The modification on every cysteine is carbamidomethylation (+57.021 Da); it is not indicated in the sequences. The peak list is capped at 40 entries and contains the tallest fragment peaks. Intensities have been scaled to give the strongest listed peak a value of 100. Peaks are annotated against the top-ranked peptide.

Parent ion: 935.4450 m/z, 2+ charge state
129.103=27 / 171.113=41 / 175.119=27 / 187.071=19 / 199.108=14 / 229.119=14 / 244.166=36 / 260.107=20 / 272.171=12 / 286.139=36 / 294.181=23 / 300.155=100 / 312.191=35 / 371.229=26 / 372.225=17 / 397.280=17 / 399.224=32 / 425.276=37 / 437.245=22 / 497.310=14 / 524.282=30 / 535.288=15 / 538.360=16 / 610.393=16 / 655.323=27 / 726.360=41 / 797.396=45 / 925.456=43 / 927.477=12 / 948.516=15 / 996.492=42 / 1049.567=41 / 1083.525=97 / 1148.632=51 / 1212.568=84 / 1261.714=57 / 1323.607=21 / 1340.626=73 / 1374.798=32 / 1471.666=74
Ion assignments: y(1) at 175.12, y(4) at 524.28, y(5) at 655.32, y(6) at 726.36, y(7) at 797.40, y(8) at 925.46, y(9) at 996.49, y(10) at 1083.53, y(11) at 1212.57, y(12) at 1340.63, y(13) at 1471.67, b(2) at 171.11, b(3) at 300.16, b(4) at 399.22, y(12)-17 at 1323.61, a(4) at 371.23, int(GE) at 187.07, int(EV) at 229.12, int(MQ) at 260.11, int(GEV) at 286.14
Call: LGEVMQESAQAAMSYVR
Confidence: 99%
Elemental formula: C78H128N22O27S2
Share of listed intensity explained: 64%
Bonds covered: 13 of 16
Neutral mass: 1868.875 Da
Stretches of unproven order: L1-G2, S14-V16
Likely co-fragmented peptide: GKPTLIIVTTQIAYGAPK (2+, m/z 936.05): y(2) at 244.17, y(4) at 372.23, b(5) at 497.31, y(5) at 535.29, b(6) at 610.39, y(9) at 948.52, y(10) at 1049.57, y(11) at 1148.63, y(12) at 1261.71, y(13) at 1374.80

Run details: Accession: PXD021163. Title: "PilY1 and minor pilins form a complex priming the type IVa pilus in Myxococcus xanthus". Sample organism: Myxococcus xanthus DK 1622. Experimental condition: strain: DK1622 derivative. The sample was digested using trypsin. Tandem mass spectra were obtained on Q Exactive.